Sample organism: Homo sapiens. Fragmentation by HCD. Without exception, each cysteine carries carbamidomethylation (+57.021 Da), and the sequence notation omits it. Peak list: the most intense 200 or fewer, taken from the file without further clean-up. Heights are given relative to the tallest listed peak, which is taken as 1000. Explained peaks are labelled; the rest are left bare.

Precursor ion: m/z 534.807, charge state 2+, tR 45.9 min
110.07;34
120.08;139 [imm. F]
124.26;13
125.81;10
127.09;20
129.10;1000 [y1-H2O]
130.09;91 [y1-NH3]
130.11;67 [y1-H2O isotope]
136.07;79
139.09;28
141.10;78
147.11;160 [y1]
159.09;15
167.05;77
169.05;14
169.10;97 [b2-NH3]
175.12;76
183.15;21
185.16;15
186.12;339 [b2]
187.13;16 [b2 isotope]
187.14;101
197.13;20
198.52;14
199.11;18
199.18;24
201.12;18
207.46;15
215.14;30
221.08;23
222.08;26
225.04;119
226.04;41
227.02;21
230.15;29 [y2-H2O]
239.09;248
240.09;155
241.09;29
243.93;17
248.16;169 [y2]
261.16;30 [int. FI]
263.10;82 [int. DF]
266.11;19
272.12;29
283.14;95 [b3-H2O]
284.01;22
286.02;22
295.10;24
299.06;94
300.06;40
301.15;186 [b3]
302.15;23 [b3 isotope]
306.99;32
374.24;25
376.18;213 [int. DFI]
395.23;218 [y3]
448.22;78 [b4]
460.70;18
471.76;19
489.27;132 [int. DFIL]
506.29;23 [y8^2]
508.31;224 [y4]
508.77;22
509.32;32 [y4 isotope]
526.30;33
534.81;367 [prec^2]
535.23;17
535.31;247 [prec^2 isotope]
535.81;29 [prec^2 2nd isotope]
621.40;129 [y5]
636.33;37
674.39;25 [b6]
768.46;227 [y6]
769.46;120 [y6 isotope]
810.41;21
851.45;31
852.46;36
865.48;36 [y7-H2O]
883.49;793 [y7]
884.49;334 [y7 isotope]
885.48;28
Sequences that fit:
1. GKDFILFTK (99%)
Intensity explained: 75% | Measured neutral mass: 1067.599 Da | Order not shown by the fragments: none